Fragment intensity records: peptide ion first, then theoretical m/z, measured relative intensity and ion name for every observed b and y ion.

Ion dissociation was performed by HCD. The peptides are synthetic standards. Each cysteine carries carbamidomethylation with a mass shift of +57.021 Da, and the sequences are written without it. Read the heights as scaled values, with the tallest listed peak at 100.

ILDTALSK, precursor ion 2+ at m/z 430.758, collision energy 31
    634.341=100 <y_6>
    747.425=65 <y_7>
    234.145=37 <y_2>
    519.314=26 <y_5>
    347.229=21 <y_3>
    227.175=15 <b_2>
    418.266=11 <y_4>
    147.113=7 <y_1>
    514.287=5 <b_5>
    342.202=3 <b_3>
    374.216=1 <y_7 2+>

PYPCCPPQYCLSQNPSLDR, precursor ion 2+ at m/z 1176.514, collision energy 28
    1046.456=100 <y_17 2+>
    837.899=19 <y_14 2+>
    587.315=10 <y_5>
    678.237=10 <b_5>
    1674.790=7 <y_14>
    916.448=6 <y_8>
    1127.988=5 <y_18 2+>
    175.119=5 <y_1>
    1189.563=5 <y_10>
    701.358=4 <y_6>
    917.914=3 <y_15 2+>
    518.207=2 <b_4>
    261.123=2 <b_2>
    290.146=2 <y_2>
    1577.738=2 <y_13>
    1352.626=2 <y_11>
    1000.402=2 <b_8>
    1029.532=1 <y_9>
    775.290=1 <b_6>
    829.416=1 <y_7>
    490.262=1 <y_4>
    997.930=1 <y_16 2+>
    1163.465=1 <b_9>

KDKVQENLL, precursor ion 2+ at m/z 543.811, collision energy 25
    478.264=100 <b_8 2+>
    842.437=31 <b_7>
    245.186=20 <y_2>
    421.722=19 <b_7 2+>
    958.520=19 <y_8>
    955.521=18 <b_8>
    728.394=16 <b_6>
    471.293=14 <b_4>
    599.351=14 <b_5>
    132.102=8 <y_1>
    616.330=8 <y_5>
    244.129=8 <b_2>
    372.224=6 <b_3>
    488.271=6 <y_4>
    715.398=3 <y_6>
    359.229=3 <y_3>
    364.701=2 <b_6 2+>

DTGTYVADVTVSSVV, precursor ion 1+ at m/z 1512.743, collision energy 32
    637.283=100 <b_6>
    708.320=82 <b_7>
    375.151=73 <b_4>
    538.214=67 <b_5>
    922.415=53 <b_9>
    823.347=50 <b_8>

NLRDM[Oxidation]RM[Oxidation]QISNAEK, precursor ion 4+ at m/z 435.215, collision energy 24
    548.267=100 <y_5>
    539.250=51 <b_8 2+>
    461.235=49 <y_4>
    541.936=35 <y_13 3+>
    347.193=21 <y_3>
    504.242=21 <y_12 3+>
    147.113=17 <y_1>
    595.792=15 <b_9 2+>
    359.836=10 <b_8 3+>
    276.155=9 <y_2>
    475.221=8 <b_7 2+>
    426.541=8 <b_10 3+>
    696.330=6 <b_11 2+>
    661.352=5 <y_6>
    620.295=5 <y_10 2+>
    228.134=4 <b_2>
    274.637=4 <y_5 2+>
    499.262=4 <b_4>

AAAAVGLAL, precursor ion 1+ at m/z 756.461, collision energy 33
    285.156=100 <b_4>
    214.119=68 <b_3>
    554.330=38 <b_7>
    441.246=34 <b_6>
    384.224=30 <b_5>
    203.139=12 <y_2>
    143.081=10 <b_2>

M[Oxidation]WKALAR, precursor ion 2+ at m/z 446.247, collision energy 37
    558.372=100 <y_5>
    430.277=92 <y_4>
    175.119=31 <y_1>
    744.452=19 <y_6>
    359.240=18 <y_3>
    246.156=11 <y_2>
    372.729=5 <y_6 2+>
    279.690=4 <y_5 2+>
    334.122=3 <b_2>
    533.254=1 <b_4>
    462.217=1 <b_3>

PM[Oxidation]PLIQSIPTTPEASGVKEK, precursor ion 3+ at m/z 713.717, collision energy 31
    944.505=100 <y_9>
    1243.653=98 <y_12>
    622.330=75 <y_12 2+>
    245.095=49 <b_2>
    568.316=47 <b_5>
    472.756=47 <y_9 2+>
    783.407=46 <b_7>
    696.375=28 <b_6>
    896.491=25 <b_8>
    455.232=24 <b_4>
    718.409=18 <y_7>
    948.028=17 <y_18 2+>
    1045.552=17 <y_10>
    523.280=15 <y_10 2+>
    1146.600=12 <y_11>
    647.372=11 <y_6>
    847.452=9 <y_8>
    276.155=6 <y_2>
    147.113=6 <y_1>
    404.250=5 <y_3>
    678.872=5 <y_13 2+>
    560.340=5 <y_5>